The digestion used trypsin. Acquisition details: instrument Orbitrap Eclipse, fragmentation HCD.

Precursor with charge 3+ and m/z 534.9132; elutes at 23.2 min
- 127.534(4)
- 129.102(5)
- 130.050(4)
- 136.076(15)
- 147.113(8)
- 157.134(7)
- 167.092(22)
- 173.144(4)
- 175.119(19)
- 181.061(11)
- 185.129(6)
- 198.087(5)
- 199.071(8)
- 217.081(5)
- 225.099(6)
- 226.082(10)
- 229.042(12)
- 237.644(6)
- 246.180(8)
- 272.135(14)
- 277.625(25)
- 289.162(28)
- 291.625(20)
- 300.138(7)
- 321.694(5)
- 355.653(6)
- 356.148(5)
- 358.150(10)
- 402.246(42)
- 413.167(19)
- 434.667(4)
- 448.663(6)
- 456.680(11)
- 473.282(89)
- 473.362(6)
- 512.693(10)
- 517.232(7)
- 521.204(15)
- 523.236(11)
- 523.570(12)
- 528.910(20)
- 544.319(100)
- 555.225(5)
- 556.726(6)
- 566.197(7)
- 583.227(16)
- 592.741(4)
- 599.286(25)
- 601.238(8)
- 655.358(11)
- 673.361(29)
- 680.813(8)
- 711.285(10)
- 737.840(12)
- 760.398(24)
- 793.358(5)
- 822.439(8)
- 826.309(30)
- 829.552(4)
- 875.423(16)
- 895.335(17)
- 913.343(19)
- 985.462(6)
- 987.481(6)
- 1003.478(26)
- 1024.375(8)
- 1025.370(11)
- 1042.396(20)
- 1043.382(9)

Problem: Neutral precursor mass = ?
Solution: The calculation (m/z − 1.00728) × 3 returns 1601.718 Da.

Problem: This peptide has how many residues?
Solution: Number of residues: 13.

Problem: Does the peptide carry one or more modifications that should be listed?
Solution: Yes, this peptide has carbamidomethylation on H4.

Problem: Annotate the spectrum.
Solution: 175.119 is y1, 289.162 is y2, 402.246 is y3, 473.282 is y4, 544.319 is y5, 673.361 is y6, 760.398 is y7, 875.423 is y8, 1003.478 is y9, 599.286 is y10++, 680.813 is y11++, 737.840 is y12++, 601.238 is b10++, 272.135 is y2-NH3, 655.358 is y6-H2O, 985.462 is y9-H2O, 225.099 is b2-H2O, 226.082 is b2-NH3, 583.227 is b4-NH3, 291.625 is b4-H2O++, 711.285 is b5-NH3, 355.653 is b5-H2O++, 356.148 is b5-NH3++, 826.309 is b6-NH3, 413.167 is b6-H2O++, 913.343 is b7-NH3, 456.680 is b7-H2O++, 1042.396 is b8-NH3, 521.204 is b8-H2O++, 556.726 is b9-H2O++, 592.741 is b10-NH3++, 528.910 is p-H2O+++, 157.134 is internal AI-CO, 185.129 is internal AI, 199.071 is internal SE-H2O, 217.081 is internal SE, 358.150 is internal YH(+57.02), 136.076 is imm Y

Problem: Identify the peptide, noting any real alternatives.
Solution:
  QNYH(+57.02)QDSEAAINR (90%)

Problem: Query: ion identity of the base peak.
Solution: The signal at m/z 544.319 corresponds to y5, namely the last 5 residues (AAINR), charge 1+.

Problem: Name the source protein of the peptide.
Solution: Ferritin heavy chain (FTH1, P02794), residues 11 to 23.